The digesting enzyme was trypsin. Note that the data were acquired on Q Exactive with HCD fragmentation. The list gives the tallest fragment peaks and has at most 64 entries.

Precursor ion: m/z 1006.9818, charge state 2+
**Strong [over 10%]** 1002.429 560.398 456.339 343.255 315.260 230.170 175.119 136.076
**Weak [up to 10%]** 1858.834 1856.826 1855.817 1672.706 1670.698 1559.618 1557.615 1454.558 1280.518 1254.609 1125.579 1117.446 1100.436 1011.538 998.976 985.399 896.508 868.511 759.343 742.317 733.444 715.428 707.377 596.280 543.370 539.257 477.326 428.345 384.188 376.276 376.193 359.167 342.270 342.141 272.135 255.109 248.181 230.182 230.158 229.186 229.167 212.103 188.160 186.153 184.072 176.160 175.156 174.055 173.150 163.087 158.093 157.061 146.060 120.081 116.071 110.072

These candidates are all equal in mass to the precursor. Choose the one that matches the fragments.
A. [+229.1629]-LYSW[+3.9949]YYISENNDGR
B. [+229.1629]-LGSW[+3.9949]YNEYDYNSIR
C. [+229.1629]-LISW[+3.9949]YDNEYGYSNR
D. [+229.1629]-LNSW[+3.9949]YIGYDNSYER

Option C, [+229.1629]-LISW[+3.9949]YDNEYGYSNR.

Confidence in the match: probable, 90%
Identified fragments:
* 136.076 = imm. Y
* 158.093 = y1-NH3+
* 175.119 = y1+
* 230.170 = whole tag
* 272.135 = y2-NH3+
* 315.260 = a1+
* 343.255 = b1+
* 359.167 = y3-NH3+
* 376.193 = y3+
* 428.345 = a2+
* 456.339 = b2+
* 539.257 = y4+
* 543.370 = b3+
* 596.280 = y5+
* 715.428 = b4-H2O+
* 733.444 = b4+
* 742.317 = y6-NH3+
* 759.343 = y6+
* 868.511 = a5+
* 896.508 = b5+
* 985.399 = y8-NH3+
* 1002.429 = y8+
* 1011.538 = b6+
* 1100.436 = y9-NH3+
* 1117.446 = y9+
* 1125.579 = b7+
* 1280.518 = y10+
* 1557.615 = y12+
* 1670.698 = y13+